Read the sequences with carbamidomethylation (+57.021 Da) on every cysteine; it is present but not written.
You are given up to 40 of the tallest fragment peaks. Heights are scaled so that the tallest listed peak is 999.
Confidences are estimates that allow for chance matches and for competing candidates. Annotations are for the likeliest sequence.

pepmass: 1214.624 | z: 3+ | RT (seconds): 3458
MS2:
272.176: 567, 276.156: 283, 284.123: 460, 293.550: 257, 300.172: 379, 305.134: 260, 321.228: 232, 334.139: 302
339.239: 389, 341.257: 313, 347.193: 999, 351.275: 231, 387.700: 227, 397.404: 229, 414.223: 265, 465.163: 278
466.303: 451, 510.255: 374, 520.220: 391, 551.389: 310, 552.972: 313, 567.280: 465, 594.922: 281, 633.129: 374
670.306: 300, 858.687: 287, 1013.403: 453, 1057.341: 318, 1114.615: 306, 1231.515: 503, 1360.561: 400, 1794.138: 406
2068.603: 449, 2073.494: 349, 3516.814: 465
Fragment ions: [(276.156, "y2 +EK"), (347.193, "y3 +A"), (510.255, "y4 +Y"), (567.280, "y5 +G"), (1013.403, "y9"), (1231.515, "y11 +AF"), (1360.561, "y12 +E"), (341.257, "b3 +LVK"), (551.389, "b5 +PL"), (284.123, "int PAD"), (334.139, "int FGE"), (339.239, "int KPL"), (465.163, "int FSDD"), (520.220, "int FGEW")]
Leading candidate: LVKPLPADKFNTVFGEWILIEAFSDDEGYAEK
Confidence in the match: strong
Molecular formula: C171H253N37O51; Matched intensity: 46%; Backbone bonds with an ion: 9 of 31; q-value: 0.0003; Order not shown by the fragments: L1-K3, P4-L5, P6-I20, A22-F23, S24-E27, E31-K32

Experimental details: Enzyme: trypsin. The mass spectrometer used was Q Exactive, with HCD as the fragmentation method.